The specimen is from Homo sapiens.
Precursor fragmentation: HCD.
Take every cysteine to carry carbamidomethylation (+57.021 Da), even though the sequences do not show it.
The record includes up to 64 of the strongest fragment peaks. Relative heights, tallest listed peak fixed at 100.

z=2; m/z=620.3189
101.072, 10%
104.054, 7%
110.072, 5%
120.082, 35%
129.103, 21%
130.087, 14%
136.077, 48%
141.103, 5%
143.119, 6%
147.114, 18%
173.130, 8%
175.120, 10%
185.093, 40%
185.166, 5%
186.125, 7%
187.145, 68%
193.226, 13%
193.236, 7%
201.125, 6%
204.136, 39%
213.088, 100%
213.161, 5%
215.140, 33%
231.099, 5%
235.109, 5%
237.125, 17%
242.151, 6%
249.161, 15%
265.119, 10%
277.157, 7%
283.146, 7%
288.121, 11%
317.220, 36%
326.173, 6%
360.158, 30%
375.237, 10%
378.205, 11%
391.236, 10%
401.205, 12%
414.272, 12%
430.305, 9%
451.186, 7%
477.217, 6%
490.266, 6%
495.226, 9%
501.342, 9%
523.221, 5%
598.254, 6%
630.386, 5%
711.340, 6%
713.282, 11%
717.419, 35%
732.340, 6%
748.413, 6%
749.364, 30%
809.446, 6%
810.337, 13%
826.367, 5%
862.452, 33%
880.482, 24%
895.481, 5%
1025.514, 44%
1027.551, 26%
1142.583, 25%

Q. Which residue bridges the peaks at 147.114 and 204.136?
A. The spacing comes out at 57.022. That corresponds to glycine (G), residue mass 57.021.

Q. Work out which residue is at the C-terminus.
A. K, that is, lysine.

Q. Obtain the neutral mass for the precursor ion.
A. 1238.623 Da, the result of (m/z minus 1.00728) times 2.

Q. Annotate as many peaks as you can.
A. 147.114 y1; 204.136 y2; 317.220 y3; 430.305 y4; 501.342 y5; 630.386 y6; 717.419 y7; 880.482 y8; 1027.551 y9; 1142.583 y10; 213.088 b2; 360.158 b3; 523.221 b4; 810.337 b7; 129.103 y1-H2O; 130.087 y1-NH3; 186.125 y2-H2O; 185.093 a2; 495.226 a4; 288.121 SEA internal; 401.205 SEAI internal; 451.186 YSEA internal; 120.082 immonium F; 136.077 immonium Y

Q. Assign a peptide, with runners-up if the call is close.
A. PDFYSEAILGK (almost certain)

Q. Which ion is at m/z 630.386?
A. It is y6 at m/z 630.386: the last 6 residues (EAILGK), charge 1+.

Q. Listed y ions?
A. y1, y2, y3, y4, y5, y6, y7, y8, y9 and y10.

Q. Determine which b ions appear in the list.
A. b2, b3, b4 and b7.

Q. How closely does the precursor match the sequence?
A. m/z calculated: 620.3164. Resulting error: +4.0 ppm.